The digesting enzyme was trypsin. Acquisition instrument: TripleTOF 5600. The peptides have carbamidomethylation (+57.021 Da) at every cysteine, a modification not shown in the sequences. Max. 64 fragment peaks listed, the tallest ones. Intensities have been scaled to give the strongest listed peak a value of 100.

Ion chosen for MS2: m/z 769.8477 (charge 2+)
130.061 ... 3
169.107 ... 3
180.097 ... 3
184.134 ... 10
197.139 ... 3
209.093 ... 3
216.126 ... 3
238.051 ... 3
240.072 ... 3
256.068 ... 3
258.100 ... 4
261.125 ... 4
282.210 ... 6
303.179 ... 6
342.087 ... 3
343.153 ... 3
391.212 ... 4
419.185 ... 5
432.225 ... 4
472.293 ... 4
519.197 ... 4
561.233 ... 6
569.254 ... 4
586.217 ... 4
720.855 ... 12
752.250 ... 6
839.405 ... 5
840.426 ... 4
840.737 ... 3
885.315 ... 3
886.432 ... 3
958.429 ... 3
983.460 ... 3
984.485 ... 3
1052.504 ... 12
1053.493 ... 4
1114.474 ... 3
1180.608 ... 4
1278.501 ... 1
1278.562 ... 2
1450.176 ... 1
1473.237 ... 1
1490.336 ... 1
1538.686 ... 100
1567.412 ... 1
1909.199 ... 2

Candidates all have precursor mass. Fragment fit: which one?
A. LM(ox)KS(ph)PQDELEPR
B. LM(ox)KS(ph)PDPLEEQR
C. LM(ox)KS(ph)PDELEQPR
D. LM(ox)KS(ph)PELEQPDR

Select B (LM(ox)KS(ph)PDPLEEQR). Matched ions (b and y): 4 for A, 6 for B, 4 for C and 4 for D.

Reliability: secure, 99%
Peak annotations:
  1538.686 prec+
  720.855 prec-H3PO4++
  1052.504 y9-H3PO4+
  303.179 y2+
  261.125 b2+
  432.225 y3+
  1180.608 y10-H3PO4+
  983.460 y8+
  886.432 y7+
  1278.562 y10+